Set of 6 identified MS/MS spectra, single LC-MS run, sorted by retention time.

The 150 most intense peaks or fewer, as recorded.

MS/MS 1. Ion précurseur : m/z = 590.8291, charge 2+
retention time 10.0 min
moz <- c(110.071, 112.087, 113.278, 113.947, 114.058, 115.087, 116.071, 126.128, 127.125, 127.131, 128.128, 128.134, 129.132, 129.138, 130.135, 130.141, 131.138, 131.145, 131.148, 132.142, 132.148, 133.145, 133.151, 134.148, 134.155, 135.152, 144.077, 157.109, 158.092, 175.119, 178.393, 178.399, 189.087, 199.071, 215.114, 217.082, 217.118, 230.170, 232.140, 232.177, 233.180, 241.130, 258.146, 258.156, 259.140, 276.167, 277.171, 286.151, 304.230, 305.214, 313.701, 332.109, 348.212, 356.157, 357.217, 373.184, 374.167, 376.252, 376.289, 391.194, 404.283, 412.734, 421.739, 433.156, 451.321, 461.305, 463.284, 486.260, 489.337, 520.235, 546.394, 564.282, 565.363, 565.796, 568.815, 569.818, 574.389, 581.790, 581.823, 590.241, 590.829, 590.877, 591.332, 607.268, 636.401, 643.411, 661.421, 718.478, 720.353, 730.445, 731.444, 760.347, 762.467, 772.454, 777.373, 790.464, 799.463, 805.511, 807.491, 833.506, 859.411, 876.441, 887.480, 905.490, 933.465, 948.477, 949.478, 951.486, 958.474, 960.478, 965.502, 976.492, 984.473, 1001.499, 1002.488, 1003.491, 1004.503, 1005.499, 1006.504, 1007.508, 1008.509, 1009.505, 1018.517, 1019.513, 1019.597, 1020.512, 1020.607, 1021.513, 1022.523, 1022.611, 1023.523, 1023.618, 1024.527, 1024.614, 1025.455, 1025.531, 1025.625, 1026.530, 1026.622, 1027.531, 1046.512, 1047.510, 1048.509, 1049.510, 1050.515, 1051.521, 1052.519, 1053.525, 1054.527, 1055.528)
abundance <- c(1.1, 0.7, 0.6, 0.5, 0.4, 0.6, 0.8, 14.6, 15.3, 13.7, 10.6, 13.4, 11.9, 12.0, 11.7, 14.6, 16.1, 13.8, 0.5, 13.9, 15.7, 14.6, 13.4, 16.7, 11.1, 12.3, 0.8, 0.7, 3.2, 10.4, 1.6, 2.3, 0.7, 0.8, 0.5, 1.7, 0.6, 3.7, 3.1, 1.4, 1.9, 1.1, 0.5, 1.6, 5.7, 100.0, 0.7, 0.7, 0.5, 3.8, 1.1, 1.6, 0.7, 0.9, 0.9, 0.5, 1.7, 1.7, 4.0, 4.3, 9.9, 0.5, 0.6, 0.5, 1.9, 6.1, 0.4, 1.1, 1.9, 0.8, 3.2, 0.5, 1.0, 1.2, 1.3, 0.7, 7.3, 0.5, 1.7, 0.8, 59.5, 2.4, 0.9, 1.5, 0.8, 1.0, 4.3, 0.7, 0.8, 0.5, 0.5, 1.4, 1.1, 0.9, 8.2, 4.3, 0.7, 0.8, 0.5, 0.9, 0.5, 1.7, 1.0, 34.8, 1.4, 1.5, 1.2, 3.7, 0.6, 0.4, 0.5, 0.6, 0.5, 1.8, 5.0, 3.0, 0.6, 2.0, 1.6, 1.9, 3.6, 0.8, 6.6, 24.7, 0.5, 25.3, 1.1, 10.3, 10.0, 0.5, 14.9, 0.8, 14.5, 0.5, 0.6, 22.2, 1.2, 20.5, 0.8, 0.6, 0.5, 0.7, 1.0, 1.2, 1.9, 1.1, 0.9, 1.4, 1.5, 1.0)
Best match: [TMTpro]-VGISEDTR
Est. probability: 99%
Alternative assignments: nothing close
Fragment annotation:
- 276.167: y2
- 590.829: parent²⁺
- 905.490: b6
- 134.148: tag reporter
- 131.138: tag reporter
- 132.148: tag reporter
- 127.125: tag reporter
- 126.128: tag reporter
- 130.141: tag reporter
- 133.145: tag reporter
- 132.142: tag reporter
- 131.145: tag reporter
- 127.131: tag reporter
- 133.151: tag reporter
- 128.134: tag reporter
- 135.152: tag reporter
- 129.138: tag reporter
- 129.132: tag reporter
- 130.135: tag reporter
- 134.155: tag reporter
- 128.128: tag reporter
- 175.119: y1
- 404.283: b1
- 777.373: y7
- 574.389: b3
- 461.305: b2
- 259.140: y2-NH3
- 661.421: b4
- 790.464: b5
- 391.194: y3
- 376.289: a1
- 305.214: intact tag
- 158.092: y1-NH3
- 546.394: a3
- 217.082: internal-SE
- 374.167: y3-NH3
- 581.823: parent-H2O²⁺
- 258.156: y2-H2O
- 332.109: internal-SED
- 607.268: y5
- 760.347: y7-NH3
- 762.467: a5
- 887.480: b6-H2O
- 643.411: b4-H2O
- 591.332: parent²⁺+i
- 772.454: b5-H2O
- 720.353: y6
- 520.235: y4
- 199.071: internal-SE-H2O
- 277.171: y2+i
- 112.087: imm(R-NH3)
- 157.109: y1-H2O
- 189.087: internal-SE-CO
- 373.184: y3-H2O
- 433.156: internal-SEDT
- 131.148: tag reporter
- 258.146: internal-GIS

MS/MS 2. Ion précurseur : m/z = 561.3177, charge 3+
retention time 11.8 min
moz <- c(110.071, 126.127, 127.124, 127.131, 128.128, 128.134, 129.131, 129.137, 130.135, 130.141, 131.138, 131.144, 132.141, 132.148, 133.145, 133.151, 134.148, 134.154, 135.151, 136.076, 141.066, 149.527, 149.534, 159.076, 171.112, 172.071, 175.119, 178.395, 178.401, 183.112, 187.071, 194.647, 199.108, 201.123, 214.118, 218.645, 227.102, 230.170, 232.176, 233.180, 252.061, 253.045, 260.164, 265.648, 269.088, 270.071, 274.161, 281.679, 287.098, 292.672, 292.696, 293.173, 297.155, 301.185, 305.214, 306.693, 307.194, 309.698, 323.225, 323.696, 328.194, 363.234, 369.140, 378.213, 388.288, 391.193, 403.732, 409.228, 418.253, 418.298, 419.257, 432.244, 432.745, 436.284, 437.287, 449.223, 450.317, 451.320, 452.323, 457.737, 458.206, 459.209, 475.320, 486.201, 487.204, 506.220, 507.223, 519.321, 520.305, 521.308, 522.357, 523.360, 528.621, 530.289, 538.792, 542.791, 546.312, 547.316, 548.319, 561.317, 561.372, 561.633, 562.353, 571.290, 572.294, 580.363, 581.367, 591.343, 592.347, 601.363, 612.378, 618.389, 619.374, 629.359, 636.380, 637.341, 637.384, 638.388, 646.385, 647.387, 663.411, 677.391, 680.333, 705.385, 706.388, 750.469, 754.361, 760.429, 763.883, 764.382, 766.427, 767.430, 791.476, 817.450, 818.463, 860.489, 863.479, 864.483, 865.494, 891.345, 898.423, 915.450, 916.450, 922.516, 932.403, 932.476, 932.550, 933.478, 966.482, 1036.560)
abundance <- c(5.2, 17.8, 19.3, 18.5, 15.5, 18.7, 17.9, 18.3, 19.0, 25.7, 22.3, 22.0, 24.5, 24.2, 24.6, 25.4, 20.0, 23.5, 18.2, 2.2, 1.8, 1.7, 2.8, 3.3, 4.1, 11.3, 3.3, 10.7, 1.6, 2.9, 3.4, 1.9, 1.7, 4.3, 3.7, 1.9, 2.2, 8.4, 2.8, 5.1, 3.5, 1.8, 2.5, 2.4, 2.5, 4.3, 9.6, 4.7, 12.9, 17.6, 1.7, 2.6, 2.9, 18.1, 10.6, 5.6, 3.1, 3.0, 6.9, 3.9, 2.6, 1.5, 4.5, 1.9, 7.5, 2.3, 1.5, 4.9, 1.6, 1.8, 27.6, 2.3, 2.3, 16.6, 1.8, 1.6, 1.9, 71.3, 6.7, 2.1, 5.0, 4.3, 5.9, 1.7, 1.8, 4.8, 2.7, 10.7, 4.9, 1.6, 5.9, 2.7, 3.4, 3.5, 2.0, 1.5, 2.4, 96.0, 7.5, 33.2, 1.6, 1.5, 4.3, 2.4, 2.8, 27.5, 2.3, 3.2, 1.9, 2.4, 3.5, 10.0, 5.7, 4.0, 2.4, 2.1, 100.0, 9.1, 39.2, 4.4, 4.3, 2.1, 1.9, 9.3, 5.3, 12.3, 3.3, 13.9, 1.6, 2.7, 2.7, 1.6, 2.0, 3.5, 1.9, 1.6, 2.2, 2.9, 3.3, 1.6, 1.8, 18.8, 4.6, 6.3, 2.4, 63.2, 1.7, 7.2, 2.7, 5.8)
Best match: [TMTpro]-NQVNGDLGEK[TMTpro]
Est. probability: 99%
Alternative assignments: nothing close
Fragment annotation:
- 637.384: y3
- 547.316: b2
- 451.320: y1
- 932.476: b6
- 646.385: b3
- 561.317: parent³⁺
- 419.257: b1
- 580.363: y2
- 130.141: tag reporter
- 133.151: tag reporter
- 133.145: tag reporter
- 132.141: tag reporter
- 132.148: tag reporter
- 134.154: tag reporter
- 131.138: tag reporter
- 131.144: tag reporter
- 134.148: tag reporter
- 127.124: tag reporter
- 130.135: tag reporter
- 915.450: b6-NH3
- 128.134: tag reporter
- 127.131: tag reporter
- 129.137: tag reporter
- 135.151: tag reporter
- 129.131: tag reporter
- 126.127: tag reporter
- 128.128: tag reporter
- 760.429: b4
- 287.098: internal-NGD
- 750.469: y4
- 172.071: internal-NG
- 519.321: a2
- 305.214: intact tag
- 618.389: a3
- 638.388: y3+i
- 548.319: b2+i
- 933.478: b6+i
- 452.323: y1+i
- 922.516: y6
- 1036.560: y7
- 619.374: y3-H2O
- 281.679: y2-H2O²⁺
- 916.450: b6-NH3+i
- 647.387: b3+i
- 562.353: y2-H2O
- 171.112: internal-LG
- 629.359: b3-NH3
- 214.118: internal-VN
- 530.289: b2-NH3
- 817.450: b5
- 187.071: internal-GE
- 159.076: internal-GE-CO
- 865.494: y5
- 581.367: y2+i

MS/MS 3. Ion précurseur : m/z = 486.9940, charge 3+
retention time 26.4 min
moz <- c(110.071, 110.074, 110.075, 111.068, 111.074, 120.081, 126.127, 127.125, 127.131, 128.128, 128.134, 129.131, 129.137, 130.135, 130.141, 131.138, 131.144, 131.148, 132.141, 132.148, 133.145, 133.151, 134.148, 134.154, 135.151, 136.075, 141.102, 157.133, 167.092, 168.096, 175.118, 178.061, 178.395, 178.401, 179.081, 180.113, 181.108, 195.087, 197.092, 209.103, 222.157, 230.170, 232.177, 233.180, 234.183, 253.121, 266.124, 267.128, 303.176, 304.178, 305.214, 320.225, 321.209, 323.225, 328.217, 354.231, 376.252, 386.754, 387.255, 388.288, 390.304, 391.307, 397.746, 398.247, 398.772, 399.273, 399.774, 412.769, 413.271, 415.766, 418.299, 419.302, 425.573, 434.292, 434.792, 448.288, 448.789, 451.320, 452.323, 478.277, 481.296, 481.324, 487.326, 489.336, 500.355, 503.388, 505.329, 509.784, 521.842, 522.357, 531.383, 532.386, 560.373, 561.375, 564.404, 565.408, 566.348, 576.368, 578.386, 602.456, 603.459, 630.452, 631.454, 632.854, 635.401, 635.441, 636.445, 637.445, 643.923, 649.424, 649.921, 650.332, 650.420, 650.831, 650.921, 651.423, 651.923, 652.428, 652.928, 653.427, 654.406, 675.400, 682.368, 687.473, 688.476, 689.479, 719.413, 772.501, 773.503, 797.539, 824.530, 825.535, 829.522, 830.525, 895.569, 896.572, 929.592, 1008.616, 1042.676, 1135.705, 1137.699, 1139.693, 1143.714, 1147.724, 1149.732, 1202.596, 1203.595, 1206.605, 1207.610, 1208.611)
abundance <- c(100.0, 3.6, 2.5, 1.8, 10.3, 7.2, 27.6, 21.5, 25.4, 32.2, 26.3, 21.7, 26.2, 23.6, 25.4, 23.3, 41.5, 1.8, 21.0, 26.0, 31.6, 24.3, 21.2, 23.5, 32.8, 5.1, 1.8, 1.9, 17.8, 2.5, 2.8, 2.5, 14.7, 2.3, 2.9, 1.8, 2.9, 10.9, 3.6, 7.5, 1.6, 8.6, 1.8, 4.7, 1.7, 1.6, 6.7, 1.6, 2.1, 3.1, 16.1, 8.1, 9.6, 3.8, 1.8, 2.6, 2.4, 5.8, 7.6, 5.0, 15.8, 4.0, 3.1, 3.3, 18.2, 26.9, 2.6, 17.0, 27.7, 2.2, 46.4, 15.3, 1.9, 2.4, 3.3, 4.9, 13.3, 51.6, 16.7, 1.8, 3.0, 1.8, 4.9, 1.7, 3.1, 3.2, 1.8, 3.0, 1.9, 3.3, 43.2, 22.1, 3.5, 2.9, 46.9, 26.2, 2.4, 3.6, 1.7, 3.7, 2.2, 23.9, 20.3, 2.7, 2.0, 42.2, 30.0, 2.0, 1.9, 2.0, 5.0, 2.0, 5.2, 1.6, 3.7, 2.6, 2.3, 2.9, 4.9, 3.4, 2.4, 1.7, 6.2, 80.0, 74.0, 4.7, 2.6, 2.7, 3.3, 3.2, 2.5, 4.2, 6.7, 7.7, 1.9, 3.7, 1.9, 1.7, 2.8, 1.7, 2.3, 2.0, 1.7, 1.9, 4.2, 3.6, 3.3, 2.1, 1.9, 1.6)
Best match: [TMTpro]-ILVGHALK[TMTpro]
Est. probability: 99%
Alternative assignments: nothing close
Fragment annotation:
- 110.071: imm(H)
- 687.473: b4
- 451.320: y1
- 564.404: y2
- 418.299: b1
- 531.383: b2
- 635.441: y3
- 131.144: tag reporter
- 135.151: tag reporter
- 128.128: tag reporter
- 133.145: tag reporter
- 636.445: y3+i
- 126.127: tag reporter
- 128.134: tag reporter
- 129.137: tag reporter
- 565.408: y2+i
- 132.148: tag reporter
- 127.131: tag reporter
- 130.141: tag reporter
- 133.151: tag reporter
- 630.452: b3
- 130.135: tag reporter
- 134.154: tag reporter
- 131.138: tag reporter
- 532.386: b2+i
- 129.131: tag reporter
- 127.125: tag reporter
- 134.148: tag reporter
- 132.141: tag reporter
- 631.454: b3+i
- 167.092: internal-GH-CO
- 412.769: b5²⁺
- 452.323: y1+i
- 305.214: intact tag
- 390.304: a1
- 419.302: b1+i
- 195.087: internal-GH
- 209.103: internal-HA
- 829.522: y5
- 266.124: internal-GHA
- 386.754: y4²⁺
- 448.288: b6²⁺
- 391.307: a1+i
- 602.456: a3
- 503.388: a2
- 181.108: internal-HA-CO
- 772.501: y4
- 824.530: b5
- 168.096: internal-GH-CO+i
- 434.292: y1-NH3
- 603.459: a3+i
- 637.445: y3+2i
- 895.569: b6
- 131.148: tag reporter
- 267.128: internal-GHA+i

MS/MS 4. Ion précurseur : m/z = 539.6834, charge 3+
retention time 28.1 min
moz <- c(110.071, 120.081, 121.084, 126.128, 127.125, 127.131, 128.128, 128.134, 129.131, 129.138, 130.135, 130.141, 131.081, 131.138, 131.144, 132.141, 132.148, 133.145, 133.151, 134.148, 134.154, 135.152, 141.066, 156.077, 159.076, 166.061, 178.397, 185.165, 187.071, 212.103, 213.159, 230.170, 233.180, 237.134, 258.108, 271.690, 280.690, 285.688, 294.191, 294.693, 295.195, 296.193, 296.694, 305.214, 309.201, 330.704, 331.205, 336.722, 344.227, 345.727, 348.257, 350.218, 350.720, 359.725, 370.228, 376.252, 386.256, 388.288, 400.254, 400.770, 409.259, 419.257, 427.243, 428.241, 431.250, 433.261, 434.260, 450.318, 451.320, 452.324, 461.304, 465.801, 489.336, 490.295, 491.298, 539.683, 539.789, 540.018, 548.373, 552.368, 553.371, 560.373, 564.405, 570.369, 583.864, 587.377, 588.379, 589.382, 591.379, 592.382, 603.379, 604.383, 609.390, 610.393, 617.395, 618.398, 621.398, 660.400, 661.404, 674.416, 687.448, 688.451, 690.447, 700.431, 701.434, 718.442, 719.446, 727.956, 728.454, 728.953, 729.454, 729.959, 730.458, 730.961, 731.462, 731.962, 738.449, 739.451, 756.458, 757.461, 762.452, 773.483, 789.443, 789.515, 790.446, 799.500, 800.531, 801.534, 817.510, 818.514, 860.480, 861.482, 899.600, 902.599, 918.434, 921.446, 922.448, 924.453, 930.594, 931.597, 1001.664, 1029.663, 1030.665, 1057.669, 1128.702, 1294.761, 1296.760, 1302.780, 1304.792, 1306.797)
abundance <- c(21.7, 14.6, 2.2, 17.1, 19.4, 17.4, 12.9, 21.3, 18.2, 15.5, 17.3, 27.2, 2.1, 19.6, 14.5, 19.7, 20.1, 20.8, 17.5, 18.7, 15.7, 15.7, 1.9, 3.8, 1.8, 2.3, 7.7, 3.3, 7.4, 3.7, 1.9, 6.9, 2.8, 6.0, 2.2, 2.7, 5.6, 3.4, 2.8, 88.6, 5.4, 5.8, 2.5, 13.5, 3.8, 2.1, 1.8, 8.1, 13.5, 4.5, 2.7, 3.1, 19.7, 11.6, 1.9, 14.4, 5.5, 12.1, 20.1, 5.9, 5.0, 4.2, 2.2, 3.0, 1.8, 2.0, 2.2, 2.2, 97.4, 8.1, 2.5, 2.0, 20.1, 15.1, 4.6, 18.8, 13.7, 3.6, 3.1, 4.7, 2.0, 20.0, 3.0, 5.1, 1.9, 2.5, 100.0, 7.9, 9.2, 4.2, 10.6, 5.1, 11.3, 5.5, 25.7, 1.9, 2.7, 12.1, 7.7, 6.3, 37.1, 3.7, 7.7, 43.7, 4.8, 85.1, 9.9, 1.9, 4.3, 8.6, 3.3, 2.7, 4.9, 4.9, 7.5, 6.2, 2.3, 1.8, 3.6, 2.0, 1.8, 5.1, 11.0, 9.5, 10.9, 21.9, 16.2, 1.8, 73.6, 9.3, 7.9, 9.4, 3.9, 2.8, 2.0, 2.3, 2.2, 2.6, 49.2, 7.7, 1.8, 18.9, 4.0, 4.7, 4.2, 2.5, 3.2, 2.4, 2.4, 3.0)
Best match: [TMTpro]-ALAGTVLVHK[TMTpro]
Est. probability: 99%
Alternative assignments: nothing close
Fragment annotation:
- 588.379: y2
- 451.320: y1
- 294.693: y2²⁺
- 718.442: b5
- 817.510: b6
- 930.594: b7
- 700.431: b5-H2O
- 687.448: y3
- 130.141: tag reporter
- 617.395: b4
- 799.500: b6-H2O
- 110.071: imm(H)
- 128.134: tag reporter
- 133.145: tag reporter
- 132.148: tag reporter
- 489.336: b2
- 560.373: b3
- 132.141: tag reporter
- 131.138: tag reporter
- 127.125: tag reporter
- 1029.663: b8
- 539.683: parent³⁺
- 134.148: tag reporter
- 129.131: tag reporter
- 133.151: tag reporter
- 127.131: tag reporter
- 130.135: tag reporter
- 126.128: tag reporter
- 800.531: y4
- 134.154: tag reporter
- 135.152: tag reporter
- 129.138: tag reporter
- 131.144: tag reporter
- 376.252: b1
- 344.227: y3²⁺
- 305.214: intact tag
- 128.128: tag reporter
- 719.446: b5+i
- 789.515: a6
- 818.514: b6+i
- 452.324: y1+i
- 589.382: y2+i
- 690.447: a5
- 931.597: b7+i
- 237.134: internal-VH
- 400.770: y4²⁺
- 295.195: y2²⁺+i
- 570.369: y2-H2O
- 701.434: b5-H2O+i
- 1057.669: y7
- 1128.702: y8
- 1030.665: b8+i
- 899.600: y5
- 688.451: y3+i
- 540.018: parent³⁺+i
- 185.165: internal-VL-CO
- 350.218: internal-LVH
- 902.599: a7
- 621.398: y9²⁺
- 348.257: a1
- 131.081: internal-GT-CO
- 618.398: b4+i
- 583.864: b9²⁺
- 213.159: internal-VL
- 141.066: internal-GT-H2O
- 1001.664: a8
- 159.076: internal-GT
- 801.534: y4+i

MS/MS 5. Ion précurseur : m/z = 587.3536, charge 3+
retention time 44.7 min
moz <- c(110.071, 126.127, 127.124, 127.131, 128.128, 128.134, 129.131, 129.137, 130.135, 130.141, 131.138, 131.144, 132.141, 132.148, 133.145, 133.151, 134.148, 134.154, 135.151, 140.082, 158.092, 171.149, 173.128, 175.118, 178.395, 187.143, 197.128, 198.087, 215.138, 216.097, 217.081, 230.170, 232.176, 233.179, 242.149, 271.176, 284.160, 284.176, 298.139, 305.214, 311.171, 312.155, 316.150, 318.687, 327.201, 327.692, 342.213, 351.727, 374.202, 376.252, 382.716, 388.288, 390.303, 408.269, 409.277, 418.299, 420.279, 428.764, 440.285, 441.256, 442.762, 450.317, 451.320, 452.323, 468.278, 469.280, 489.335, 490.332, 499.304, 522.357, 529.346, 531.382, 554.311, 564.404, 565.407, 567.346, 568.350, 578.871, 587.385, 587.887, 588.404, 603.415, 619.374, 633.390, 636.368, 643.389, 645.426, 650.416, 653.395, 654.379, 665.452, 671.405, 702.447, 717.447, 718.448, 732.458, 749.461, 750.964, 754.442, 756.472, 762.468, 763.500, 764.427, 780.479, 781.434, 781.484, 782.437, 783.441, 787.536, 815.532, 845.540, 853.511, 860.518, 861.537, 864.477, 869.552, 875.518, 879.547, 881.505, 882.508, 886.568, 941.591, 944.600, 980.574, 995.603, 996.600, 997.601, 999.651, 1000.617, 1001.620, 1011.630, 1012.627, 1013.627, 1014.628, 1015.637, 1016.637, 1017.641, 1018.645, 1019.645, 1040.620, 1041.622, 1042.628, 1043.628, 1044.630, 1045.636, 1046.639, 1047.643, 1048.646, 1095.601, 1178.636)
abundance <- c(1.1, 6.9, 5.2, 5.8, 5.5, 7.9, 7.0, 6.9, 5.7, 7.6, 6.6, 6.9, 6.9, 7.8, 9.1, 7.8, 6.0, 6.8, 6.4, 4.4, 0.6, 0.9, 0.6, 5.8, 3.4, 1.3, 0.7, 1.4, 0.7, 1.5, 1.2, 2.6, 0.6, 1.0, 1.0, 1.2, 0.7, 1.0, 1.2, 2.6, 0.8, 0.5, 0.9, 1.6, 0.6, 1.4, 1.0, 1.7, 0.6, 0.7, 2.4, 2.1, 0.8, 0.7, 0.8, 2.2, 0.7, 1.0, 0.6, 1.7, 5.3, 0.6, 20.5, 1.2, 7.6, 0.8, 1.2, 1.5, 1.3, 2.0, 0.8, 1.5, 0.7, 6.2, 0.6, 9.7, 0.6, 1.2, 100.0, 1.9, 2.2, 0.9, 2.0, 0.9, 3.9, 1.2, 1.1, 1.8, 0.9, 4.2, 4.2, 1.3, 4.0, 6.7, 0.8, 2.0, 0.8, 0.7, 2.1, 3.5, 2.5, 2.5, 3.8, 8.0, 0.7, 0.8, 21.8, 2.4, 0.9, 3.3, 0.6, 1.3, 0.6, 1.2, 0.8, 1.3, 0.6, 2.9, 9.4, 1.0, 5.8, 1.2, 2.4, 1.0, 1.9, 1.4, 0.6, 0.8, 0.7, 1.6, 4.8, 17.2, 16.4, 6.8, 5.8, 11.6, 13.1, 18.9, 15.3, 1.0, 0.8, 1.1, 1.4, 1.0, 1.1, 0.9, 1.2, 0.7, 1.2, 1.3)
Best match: [TMTpro]-YVSQVVDTIK[TMTpro]
Est. probability: 99%
Alternative assignments: nothing close
Fragment annotation:
- 782.437: b4
- 451.320: y1
- 567.346: b2
- 881.505: b5
- 133.145: tag reporter
- 780.479: y4
- 128.134: tag reporter
- 132.148: tag reporter
- 133.151: tag reporter
- 468.278: b1
- 130.141: tag reporter
- 129.131: tag reporter
- 129.137: tag reporter
- 126.127: tag reporter
- 131.144: tag reporter
- 132.141: tag reporter
- 134.154: tag reporter
- 131.138: tag reporter
- 135.151: tag reporter
- 564.404: y2
- 134.148: tag reporter
- 127.131: tag reporter
- 130.135: tag reporter
- 128.128: tag reporter
- 127.124: tag reporter
- 654.379: b3
- 665.452: y3
- 636.368: b3-H2O
- 764.427: b4-H2O
- 879.547: y5
- 305.214: intact tag
- 762.468: y4-H2O
- 783.441: b4+i
- 754.442: a4
- 853.511: a5
- 1178.636: b8-H2O
- 452.323: y1+i
- 1095.601: b7
- 861.537: y5-H2O
- 298.139: internal-VDT-H2O
- 882.508: b5+i
- 980.574: b6
- 316.150: internal-VDT
- 864.477: b5-NH3
- 469.280: b1+i
- 781.484: y4+i
- 327.201: internal-QVV
- 565.407: y2+i
- 568.350: b2+i

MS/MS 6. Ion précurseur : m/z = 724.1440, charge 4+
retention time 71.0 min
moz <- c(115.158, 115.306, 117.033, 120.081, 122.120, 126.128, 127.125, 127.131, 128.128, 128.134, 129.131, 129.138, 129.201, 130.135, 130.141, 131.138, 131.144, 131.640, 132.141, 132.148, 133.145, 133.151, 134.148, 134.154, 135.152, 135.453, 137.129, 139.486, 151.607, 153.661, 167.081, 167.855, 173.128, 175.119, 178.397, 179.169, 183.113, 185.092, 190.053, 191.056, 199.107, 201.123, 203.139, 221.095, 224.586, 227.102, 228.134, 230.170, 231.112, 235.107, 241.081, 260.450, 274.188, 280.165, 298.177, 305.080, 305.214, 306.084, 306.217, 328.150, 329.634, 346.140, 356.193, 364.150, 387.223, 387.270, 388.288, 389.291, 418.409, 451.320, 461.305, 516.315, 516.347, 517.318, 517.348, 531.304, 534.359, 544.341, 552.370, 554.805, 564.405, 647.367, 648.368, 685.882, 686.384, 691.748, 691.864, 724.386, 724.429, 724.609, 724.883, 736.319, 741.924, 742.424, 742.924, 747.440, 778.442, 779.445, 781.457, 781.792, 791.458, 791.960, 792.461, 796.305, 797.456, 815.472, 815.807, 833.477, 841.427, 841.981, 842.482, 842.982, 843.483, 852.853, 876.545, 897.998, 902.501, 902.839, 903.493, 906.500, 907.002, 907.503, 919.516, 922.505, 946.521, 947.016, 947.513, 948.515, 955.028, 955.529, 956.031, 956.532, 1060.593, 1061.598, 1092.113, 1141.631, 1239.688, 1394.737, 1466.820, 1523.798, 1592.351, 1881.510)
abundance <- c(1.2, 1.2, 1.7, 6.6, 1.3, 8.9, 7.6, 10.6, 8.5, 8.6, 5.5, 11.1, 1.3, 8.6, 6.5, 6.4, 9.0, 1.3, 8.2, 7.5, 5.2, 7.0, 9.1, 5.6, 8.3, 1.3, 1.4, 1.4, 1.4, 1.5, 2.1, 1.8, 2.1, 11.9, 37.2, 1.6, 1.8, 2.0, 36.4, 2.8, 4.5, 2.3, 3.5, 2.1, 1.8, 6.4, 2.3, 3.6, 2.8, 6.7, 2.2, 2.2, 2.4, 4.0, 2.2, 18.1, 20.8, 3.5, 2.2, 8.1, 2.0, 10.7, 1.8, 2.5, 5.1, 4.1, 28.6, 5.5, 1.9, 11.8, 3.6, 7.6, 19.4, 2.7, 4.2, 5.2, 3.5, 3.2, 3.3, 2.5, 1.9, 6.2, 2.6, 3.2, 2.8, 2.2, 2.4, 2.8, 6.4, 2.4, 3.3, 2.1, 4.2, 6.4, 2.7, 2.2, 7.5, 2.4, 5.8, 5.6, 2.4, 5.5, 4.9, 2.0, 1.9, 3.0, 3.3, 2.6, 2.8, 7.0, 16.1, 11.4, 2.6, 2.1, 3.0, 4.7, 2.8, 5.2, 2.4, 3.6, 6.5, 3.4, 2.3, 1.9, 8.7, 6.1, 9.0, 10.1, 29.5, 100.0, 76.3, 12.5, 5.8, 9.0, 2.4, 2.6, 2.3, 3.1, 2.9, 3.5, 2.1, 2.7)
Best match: [Acetyl]-M[Oxidation]DFTK[TMTpro]PETVLNLQNIRDELVR
Est. probability: 99%
Alternative assignments: nothing close
Fragment annotation:
- 190.053: b1
- 955.028: y16²⁺
- 305.214: intact tag
- 305.080: b2
- 175.119: y1
- 129.138: tag reporter
- 346.140: internal-DFT-H2O
- 127.131: tag reporter
- 134.148: tag reporter
- 947.513: y16-NH3²⁺+2i
- 131.144: tag reporter
- 126.128: tag reporter
- 946.521: y16-NH3²⁺
- 130.135: tag reporter
- 128.134: tag reporter
- 128.128: tag reporter
- 135.152: tag reporter
- 132.141: tag reporter
- 328.150: internal-PET
- 516.315: y4
- 127.125: tag reporter
- 132.148: tag reporter
- 841.981: y14²⁺
- 133.151: tag reporter
- 120.081: imm(F)
- 130.141: tag reporter
- 907.002: y15²⁺+i
- 742.424: y12²⁺+i
- 131.138: tag reporter
- 947.016: y16-NH3²⁺+i
- 134.154: tag reporter
- 129.131: tag reporter
- 133.145: tag reporter
- 741.924: y12²⁺
- 387.270: y3
- 906.500: y15²⁺
- 306.084: b2+i
- 907.503: y15²⁺+2i
- 191.056: b1+i
- 742.924: y12²⁺+2i
- 517.318: y4+i
- 364.150: internal-DFT
- 274.188: y2
- 791.458: y13²⁺
- 241.081: b2-CH4SO
- 306.217: intact tag+i
- 356.193: internal-NLQ

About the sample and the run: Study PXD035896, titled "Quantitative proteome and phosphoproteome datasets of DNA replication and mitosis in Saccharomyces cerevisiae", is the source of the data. Sample: Saccharomyces cerevisiae. Digestion: trypsin. Frag. method: HCD.